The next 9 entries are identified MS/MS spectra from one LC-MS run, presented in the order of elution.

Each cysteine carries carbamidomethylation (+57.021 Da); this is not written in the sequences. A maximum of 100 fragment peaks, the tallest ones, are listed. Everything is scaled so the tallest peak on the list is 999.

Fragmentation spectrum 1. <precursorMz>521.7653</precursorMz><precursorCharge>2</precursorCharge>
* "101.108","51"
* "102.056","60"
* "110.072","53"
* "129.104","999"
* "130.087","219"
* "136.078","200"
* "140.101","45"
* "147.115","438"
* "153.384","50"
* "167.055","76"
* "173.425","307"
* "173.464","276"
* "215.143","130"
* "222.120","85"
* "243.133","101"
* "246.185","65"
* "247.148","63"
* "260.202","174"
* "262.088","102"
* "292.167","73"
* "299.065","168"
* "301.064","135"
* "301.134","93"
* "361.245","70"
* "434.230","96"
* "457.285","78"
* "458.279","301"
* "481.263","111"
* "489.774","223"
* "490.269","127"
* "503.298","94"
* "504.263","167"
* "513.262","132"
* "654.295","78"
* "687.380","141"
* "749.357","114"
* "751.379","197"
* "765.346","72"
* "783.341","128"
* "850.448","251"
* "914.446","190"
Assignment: KYNM[Oxidation]ETIK, confident, 99%
Cleavages seen: 5 of 7 | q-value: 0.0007
Fragment assignments: a1 = 101.108, imm. E = 102.056, y1-H2O = 129.104, y1-NH3 = 130.087, imm. Y = 136.078, y1 = 147.115, y2 = 260.202, b2 = 292.167, y3 = 361.245, precursor-CH4SO^2 = 489.774, precursor-NH3^2 = 513.262, y6-CH4SO = 687.380, y6 = 751.379, b6-H2O = 765.346, b6 = 783.341, y7 = 914.446

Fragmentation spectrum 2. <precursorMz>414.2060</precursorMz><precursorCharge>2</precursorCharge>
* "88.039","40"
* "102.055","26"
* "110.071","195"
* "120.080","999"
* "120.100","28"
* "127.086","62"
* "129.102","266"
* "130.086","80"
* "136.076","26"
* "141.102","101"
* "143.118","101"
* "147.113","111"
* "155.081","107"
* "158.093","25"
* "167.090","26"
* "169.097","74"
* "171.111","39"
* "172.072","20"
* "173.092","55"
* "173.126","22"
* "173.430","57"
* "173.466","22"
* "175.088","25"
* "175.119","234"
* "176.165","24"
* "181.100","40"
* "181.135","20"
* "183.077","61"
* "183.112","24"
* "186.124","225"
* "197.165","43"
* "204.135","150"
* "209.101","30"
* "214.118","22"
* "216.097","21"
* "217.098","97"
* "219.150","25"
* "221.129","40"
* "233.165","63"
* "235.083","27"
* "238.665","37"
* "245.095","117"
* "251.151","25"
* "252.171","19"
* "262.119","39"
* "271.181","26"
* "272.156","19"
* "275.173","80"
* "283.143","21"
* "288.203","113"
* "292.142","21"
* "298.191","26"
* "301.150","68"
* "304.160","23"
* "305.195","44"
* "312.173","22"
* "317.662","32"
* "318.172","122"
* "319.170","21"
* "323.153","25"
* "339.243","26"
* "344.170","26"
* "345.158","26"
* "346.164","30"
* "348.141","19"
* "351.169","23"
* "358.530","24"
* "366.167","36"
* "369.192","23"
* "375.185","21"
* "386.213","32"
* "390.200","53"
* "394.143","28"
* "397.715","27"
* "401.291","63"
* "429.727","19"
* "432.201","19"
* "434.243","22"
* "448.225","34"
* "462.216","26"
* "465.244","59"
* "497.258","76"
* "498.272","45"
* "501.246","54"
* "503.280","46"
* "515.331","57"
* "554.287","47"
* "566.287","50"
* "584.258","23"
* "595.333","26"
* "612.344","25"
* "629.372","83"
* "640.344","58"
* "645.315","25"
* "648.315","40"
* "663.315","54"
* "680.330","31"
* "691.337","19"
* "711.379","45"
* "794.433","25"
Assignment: FNTFNGK, confident, 99%
Cleavages seen: 6 of 6 | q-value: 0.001
Fragment assignments: imm. F = 120.080, y1-H2O = 129.102, y1-NH3 = 130.086, y1 = 147.113, y2-H2O = 186.124, y2 = 204.135, b2-NH3 = 245.095, b2 = 262.119, y3-NH3 = 301.150, y3 = 318.172, b3-H2O = 345.158, y4-NH3 = 448.225, y4 = 465.244, y5 = 566.287, y6-NH3 = 663.315, y6 = 680.330
Likely also present: NVGIM[Oxidation]AHIDAGK, charge 3, m/z 414.55; its peaks: b2 = 214.118, y3 = 275.173, y4 = 390.200, y5 = 503.280, y6 = 640.344, y7 = 711.379

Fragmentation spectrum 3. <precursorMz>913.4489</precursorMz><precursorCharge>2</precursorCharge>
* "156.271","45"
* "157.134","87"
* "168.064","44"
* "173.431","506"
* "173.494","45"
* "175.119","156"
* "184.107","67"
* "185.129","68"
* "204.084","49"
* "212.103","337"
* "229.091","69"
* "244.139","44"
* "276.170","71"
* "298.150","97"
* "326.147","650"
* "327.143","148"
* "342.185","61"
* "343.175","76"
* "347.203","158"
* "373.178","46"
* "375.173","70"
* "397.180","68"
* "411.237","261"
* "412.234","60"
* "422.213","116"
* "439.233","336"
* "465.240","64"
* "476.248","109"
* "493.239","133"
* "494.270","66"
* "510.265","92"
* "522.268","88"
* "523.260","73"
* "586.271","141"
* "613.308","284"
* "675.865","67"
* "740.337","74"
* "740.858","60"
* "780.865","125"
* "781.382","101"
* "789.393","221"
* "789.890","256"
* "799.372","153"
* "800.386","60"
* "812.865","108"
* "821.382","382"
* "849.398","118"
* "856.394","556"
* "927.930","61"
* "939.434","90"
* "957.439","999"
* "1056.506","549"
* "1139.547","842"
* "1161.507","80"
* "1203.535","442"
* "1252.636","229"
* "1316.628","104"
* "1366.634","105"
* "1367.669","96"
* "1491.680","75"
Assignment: LAPNNIM[Oxidation]VTGGEHEATR, confident, 99%
Cleavages seen: 12 of 16 | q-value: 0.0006
Fragment assignments: a2 = 157.134, y1 = 175.119, internal PN-CO = 184.107, b2 = 185.129, internal PN = 212.103, y2 = 276.170, internal PNN = 326.147, y3 = 347.203, internal PNNI = 439.233, y4 = 476.248, b5-NH3 = 493.239, b5 = 510.265, y5 = 613.308, b14^2 = 740.337, y7 = 799.372, y15-NH3^2 = 812.865, y15^2 = 821.382, y8 = 856.394, y9-H2O = 939.434, y9 = 957.439, y10 = 1056.506, y11-CH4SO = 1139.547, y11 = 1203.535, y12-CH4SO = 1252.636, y12 = 1316.628

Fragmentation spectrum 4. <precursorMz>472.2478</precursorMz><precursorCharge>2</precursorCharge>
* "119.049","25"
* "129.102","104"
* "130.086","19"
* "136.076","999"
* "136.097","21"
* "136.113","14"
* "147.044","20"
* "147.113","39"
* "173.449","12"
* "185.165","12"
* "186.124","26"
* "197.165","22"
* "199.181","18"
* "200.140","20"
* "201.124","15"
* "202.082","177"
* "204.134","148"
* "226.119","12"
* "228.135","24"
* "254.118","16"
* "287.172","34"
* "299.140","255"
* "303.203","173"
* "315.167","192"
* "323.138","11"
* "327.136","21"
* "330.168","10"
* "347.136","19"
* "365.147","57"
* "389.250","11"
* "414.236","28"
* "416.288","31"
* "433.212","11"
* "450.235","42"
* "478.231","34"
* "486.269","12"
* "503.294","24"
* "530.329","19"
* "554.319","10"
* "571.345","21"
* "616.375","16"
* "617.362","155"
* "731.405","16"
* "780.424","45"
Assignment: YYSNIVGK, confident, 99%
Cleavages seen: 7 of 7 | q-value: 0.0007
Fragment assignments: y1-H2O = 129.102, y1-NH3 = 130.086, imm. Y = 136.076, y1 = 147.113, y2-H2O = 186.124, internal NI-CO = 200.140, internal SN = 202.082, y2 = 204.134, internal NI = 228.135, a2 = 299.140, y3 = 303.203, internal SNI = 315.167, b2 = 327.136, internal YSN-H2O = 347.136, internal YSN = 365.147, internal SNIV = 414.236, y4 = 416.288, internal YSNI = 478.231, y5 = 530.329, y6 = 617.362, y7 = 780.424

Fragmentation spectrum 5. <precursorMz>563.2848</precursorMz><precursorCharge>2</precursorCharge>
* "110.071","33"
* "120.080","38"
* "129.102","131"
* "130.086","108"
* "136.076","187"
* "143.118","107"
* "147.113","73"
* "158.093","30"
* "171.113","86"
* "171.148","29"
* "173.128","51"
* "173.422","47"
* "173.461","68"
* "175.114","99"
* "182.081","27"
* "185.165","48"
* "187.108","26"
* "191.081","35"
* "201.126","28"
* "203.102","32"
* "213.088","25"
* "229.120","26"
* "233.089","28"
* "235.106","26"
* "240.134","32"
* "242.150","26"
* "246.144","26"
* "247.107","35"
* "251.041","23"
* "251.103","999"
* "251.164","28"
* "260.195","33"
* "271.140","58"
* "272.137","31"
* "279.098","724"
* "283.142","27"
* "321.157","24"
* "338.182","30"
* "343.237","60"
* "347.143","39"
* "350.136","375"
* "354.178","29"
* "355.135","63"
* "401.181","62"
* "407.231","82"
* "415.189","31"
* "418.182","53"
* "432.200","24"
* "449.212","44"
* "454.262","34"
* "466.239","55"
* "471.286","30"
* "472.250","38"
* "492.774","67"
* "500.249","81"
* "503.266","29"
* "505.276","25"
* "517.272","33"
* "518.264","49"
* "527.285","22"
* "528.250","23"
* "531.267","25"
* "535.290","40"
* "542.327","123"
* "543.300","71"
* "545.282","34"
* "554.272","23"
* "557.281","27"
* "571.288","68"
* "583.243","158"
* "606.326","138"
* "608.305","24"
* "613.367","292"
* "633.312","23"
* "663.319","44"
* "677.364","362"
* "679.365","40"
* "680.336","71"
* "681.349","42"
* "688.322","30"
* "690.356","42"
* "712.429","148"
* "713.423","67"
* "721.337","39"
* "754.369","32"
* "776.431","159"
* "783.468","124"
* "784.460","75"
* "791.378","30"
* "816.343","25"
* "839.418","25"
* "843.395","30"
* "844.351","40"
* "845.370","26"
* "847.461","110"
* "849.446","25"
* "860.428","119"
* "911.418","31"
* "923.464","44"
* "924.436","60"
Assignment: DYAVAAQM[Oxidation]LK, confident, 99%
Cleavages seen: 8 of 9 | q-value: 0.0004
Fragment assignments: y1-H2O = 129.102, y1-NH3 = 130.086, imm. Y = 136.076, internal AV-CO = 143.118, y1 = 147.113, internal AV = 171.113, internal YA = 235.106, internal AVA = 242.150, a2 = 251.103, y2 = 260.195, internal AAQ = 271.140, b2 = 279.098, b3 = 350.136, y3 = 407.231, y4-NH3 = 518.264, y4 = 535.290, y5-CH4SO = 542.327, precursor-H2O^2 = 554.272, y5 = 606.326, y6-CH4SO = 613.367, y6 = 677.364, y7-CH4SO = 712.429, y7 = 776.431, y8-CH4SO = 783.468, y8 = 847.461

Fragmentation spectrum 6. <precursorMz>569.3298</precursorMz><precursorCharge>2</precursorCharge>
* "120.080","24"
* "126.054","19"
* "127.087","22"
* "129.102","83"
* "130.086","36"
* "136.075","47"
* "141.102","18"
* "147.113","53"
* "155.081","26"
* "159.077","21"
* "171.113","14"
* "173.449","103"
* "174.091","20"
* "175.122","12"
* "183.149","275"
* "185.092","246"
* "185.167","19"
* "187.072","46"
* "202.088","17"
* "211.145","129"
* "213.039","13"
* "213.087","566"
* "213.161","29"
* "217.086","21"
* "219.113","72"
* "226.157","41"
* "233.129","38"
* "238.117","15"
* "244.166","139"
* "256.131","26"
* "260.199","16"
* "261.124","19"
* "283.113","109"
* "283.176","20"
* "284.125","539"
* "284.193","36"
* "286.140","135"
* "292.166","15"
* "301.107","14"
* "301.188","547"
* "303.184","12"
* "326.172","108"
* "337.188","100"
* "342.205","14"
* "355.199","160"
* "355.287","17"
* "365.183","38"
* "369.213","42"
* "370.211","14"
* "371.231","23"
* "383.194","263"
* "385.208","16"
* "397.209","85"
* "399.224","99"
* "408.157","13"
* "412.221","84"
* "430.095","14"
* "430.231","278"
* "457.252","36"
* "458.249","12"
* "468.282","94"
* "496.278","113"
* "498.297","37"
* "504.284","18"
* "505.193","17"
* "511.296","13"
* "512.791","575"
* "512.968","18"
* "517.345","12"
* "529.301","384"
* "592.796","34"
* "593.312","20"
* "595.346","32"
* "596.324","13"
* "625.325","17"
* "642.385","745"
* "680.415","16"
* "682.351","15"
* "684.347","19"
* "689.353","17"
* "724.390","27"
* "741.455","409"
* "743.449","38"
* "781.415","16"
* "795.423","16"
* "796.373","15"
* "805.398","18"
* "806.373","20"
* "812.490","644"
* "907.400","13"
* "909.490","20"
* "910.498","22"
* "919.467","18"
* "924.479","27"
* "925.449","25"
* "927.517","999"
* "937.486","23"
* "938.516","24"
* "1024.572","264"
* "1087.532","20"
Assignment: LPDAVIVEGPK, confident, 99%
Cleavages seen: 10 of 10 | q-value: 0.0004
Fragment assignments: internal GP-CO = 127.087, y1-H2O = 129.102, y1-NH3 = 130.086, y1 = 147.113, internal GP = 155.081, internal DA-CO = 159.077, internal AV = 171.113, a2 = 183.149, internal PD-CO = 185.092, internal VI-CO = 185.167, internal DA = 187.072, b2 = 211.145, internal PD = 213.087, internal VI = 213.161, y2-H2O = 226.157, y2 = 244.166, y3-H2O = 283.176, internal PDA = 284.125, internal DAV = 286.140, y3 = 301.188, b3 = 326.172, internal IVE = 342.205, a4 = 369.213, y7^2 = 371.231, internal PDAV = 383.194, b4 = 397.209, internal DAVI = 399.224, y4-H2O = 412.221, y4 = 430.231, a5 = 468.282, b5 = 496.278, y10^2 = 512.791, y5 = 529.301, internal PDAVIV = 595.346, y6 = 642.385, y7 = 741.455, y8 = 812.490, y9-NH3 = 910.498, y9 = 927.517, y10 = 1024.572

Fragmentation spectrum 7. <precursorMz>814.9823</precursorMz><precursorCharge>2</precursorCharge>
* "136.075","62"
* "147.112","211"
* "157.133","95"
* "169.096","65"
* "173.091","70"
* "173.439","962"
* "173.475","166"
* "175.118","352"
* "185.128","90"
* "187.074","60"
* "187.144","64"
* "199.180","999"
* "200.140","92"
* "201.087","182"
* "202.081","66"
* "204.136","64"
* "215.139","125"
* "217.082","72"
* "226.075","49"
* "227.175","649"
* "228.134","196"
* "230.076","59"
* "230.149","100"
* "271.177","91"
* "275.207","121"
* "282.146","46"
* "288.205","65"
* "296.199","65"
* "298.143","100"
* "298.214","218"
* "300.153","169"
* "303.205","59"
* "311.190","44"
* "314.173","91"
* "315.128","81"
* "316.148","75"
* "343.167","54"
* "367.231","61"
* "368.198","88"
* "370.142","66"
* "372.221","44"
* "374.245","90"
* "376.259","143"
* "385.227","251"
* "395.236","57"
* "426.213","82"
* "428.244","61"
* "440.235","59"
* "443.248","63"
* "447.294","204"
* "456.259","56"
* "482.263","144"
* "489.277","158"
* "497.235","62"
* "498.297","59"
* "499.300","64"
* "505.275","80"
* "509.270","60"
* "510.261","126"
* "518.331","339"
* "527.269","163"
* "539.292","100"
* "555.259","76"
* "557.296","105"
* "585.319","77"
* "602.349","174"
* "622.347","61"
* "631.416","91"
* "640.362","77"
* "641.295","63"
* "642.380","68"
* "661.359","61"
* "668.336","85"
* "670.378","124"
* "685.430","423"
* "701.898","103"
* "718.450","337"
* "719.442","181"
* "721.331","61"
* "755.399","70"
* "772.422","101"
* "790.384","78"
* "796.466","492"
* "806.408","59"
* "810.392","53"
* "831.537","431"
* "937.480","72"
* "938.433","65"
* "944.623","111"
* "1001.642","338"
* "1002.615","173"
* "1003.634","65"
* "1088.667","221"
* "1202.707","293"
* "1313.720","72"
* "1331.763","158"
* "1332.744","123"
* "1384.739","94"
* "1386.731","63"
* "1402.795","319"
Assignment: IIAENSGILSIAATKK, confident, 99%
Cleavages seen: 14 of 15 | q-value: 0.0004
Fragment assignments: y1 = 147.112, a2 = 199.180, b2 = 227.175, y2 = 275.207, b3 = 298.214, internal IAE = 314.173, y3 = 376.259, y4 = 447.294, y5 = 518.331, y6 = 631.416, b7-NH3 = 668.336, y14^2 = 701.898, y7 = 718.450, y8 = 831.537, y9 = 944.623, y10 = 1001.642, y11 = 1088.667, y12 = 1202.707, y13-H2O = 1313.720, y13 = 1331.763, y14 = 1402.795

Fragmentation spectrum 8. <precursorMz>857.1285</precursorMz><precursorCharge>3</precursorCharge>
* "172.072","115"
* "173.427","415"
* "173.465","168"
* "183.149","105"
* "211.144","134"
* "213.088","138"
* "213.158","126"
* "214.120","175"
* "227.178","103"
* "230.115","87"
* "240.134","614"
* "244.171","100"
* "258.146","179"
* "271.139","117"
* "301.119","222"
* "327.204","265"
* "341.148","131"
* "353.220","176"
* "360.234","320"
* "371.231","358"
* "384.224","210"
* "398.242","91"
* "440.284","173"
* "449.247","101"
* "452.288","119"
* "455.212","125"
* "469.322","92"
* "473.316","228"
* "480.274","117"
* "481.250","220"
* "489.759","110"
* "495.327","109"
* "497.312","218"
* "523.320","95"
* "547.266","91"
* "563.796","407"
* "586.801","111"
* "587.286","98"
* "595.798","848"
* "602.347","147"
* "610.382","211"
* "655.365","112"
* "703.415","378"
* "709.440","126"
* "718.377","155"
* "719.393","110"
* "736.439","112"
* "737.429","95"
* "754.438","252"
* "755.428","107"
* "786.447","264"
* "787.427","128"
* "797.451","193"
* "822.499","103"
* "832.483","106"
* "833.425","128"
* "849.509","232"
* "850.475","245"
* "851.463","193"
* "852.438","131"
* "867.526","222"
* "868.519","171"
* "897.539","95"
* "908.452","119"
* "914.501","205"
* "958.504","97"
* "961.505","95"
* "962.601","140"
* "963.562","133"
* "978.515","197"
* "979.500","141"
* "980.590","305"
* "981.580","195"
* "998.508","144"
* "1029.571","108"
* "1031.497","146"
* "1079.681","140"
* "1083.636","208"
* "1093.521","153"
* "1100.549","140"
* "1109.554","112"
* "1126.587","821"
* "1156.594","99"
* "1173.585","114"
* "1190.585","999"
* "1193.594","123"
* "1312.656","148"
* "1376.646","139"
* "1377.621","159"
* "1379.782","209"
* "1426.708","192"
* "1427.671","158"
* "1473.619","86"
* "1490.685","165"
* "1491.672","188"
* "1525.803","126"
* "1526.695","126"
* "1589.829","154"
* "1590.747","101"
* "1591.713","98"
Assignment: EKLGLNVLLVNGEPDQM[Oxidation]TEIGRK, confident, 99%
Cleavages seen: 13 of 22 | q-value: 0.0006
Fragment assignments: internal NG = 172.072, internal PD = 213.088, internal VL = 213.158, internal NV = 214.120, b2-H2O = 240.134, b2 = 258.146, internal VNG = 271.139, internal LNV = 327.204, b3-H2O = 353.220, y3 = 360.234, b3 = 371.231, internal GLNV = 384.224, internal LGLN = 398.242, internal LNVL = 440.284, y4 = 473.316, y8-NH3^2 = 481.250, y8^2 = 489.759, b5-H2O = 523.320, y9^2 = 547.266, y10-CH4SO^2 = 563.796, y10-H2O^2 = 586.801, y10-NH3^2 = 587.286, y10^2 = 595.798, b6 = 655.365, y6 = 703.415, b7-H2O = 736.439, b7-NH3 = 737.429, b7 = 754.438, y7-CH4SO = 786.447, b15-H2O^2 = 787.427, y7-NH3 = 833.425, b8-H2O = 849.509, precursor-NH3^3 = 851.463, b8 = 867.526, y16^2 = 908.452, y8-CH4SO = 914.501, b9-H2O = 962.601, y8 = 978.515, b10 = 1079.681, y9 = 1093.521, y10-CH4SO = 1126.587, y10 = 1190.585, y12 = 1376.646, b13 = 1379.782, y13 = 1490.685

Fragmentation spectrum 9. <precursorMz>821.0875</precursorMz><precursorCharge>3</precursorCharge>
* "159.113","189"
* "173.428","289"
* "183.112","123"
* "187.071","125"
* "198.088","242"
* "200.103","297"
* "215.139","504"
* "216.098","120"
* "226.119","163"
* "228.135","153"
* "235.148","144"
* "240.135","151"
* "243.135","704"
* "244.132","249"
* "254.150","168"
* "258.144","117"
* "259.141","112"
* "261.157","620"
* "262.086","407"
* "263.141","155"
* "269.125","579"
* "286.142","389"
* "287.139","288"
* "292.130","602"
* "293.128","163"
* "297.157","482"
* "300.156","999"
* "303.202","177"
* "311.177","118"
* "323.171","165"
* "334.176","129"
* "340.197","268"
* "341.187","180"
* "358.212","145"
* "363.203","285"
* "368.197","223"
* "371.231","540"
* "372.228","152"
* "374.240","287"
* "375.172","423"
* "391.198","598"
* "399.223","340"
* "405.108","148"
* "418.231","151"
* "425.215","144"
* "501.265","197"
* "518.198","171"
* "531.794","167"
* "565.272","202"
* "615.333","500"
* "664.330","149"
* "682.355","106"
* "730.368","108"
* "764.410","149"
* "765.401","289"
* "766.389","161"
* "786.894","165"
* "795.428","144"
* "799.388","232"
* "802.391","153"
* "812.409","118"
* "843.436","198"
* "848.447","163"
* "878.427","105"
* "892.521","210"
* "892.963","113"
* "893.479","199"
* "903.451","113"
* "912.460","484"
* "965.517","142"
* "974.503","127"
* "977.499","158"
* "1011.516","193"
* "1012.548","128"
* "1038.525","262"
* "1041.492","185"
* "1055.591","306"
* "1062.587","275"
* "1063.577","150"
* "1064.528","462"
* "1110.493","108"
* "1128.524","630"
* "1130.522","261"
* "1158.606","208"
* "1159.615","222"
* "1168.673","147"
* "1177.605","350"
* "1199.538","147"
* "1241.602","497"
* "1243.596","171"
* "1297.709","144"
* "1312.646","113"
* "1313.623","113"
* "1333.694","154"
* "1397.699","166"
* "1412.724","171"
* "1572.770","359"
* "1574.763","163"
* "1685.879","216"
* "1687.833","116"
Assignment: AGASVGAYVICDEIYKNYLINK, confident, 99%
Cleavages seen: 14 of 21 | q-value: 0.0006
Fragment assignments: internal GAS-H2O = 198.088, b3 = 200.103, internal GAS = 216.098, internal VGA = 228.135, internal ASV-H2O = 240.135, y2-NH3 = 244.132, internal ASV = 258.144, a4 = 259.141, y2 = 261.157, b4-H2O = 269.125, b4 = 287.139, internal GAY = 292.130, internal AYV = 334.176, b5-H2O = 368.197, y3 = 374.240, internal NYL = 391.198, internal CDE = 405.108, b6-H2O = 425.215, y12^2 = 786.894, y13^2 = 843.436, y7 = 892.521, y14^2 = 892.963, y15^2 = 974.503, y17^2 = 1038.525, y8 = 1055.591, y9 = 1168.673, y10 = 1297.709, y11 = 1412.724, y12 = 1572.770, y13 = 1685.879
Likely also present: IEGVLSEFTVM[Oxidation]DGVK, charge 2, m/z 820.42; its peaks: b2 = 243.135, b3 = 300.156, y3 = 303.202, b4 = 399.223, y4 = 418.231, y6 = 664.330, y9 = 1041.492, y10 = 1128.524, y11 = 1241.602, y13 = 1397.699

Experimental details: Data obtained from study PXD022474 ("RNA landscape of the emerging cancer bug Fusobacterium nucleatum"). The specimen is from Fusobacterium nucleatum subsp. nucleatum ATCC 23726. Experimental condition: strain: ATCC 23726. The proteins underwent trypsin digestion. MS/MS on Orbitrap Fusion, fragmentation by HCD.